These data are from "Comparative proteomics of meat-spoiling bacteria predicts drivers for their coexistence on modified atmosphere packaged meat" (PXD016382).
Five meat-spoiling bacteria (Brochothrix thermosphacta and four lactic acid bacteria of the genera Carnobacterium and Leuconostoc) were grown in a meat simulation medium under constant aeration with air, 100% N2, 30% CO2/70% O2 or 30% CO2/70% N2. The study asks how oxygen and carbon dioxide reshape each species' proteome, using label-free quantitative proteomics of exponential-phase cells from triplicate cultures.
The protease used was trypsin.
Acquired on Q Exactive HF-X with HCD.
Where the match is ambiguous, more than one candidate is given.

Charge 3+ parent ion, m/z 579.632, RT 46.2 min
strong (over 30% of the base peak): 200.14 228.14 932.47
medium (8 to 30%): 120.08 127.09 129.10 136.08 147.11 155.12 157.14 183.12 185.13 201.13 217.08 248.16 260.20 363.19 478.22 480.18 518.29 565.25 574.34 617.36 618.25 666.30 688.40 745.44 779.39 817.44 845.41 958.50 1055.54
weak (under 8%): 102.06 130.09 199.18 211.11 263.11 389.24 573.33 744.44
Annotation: 147.11 is y1 +K, 248.16 is y2 +T, 363.19 is y3 +D, 478.22 is y4 +N[Deamidated], 565.25 is y5 +S, 666.30 is y6 +T, 779.39 is y7 +I, 845.41 is b7, 958.50 is b8 +I, 129.10 is y1-18, 130.09 is y1-17, 618.25 is internal PEDFE, 102.06 is E immonium, 120.08 is F immonium
Matches:
1. KVPEDFEIITSN[Deamidated]DTK (0.99)
Elemental formula: C76H121N17O29
Matched intensity: 30%
Bond coverage: 8 of 14
Measured neutral mass: 1735.874 Da
Stretches of unproven order: K1-E7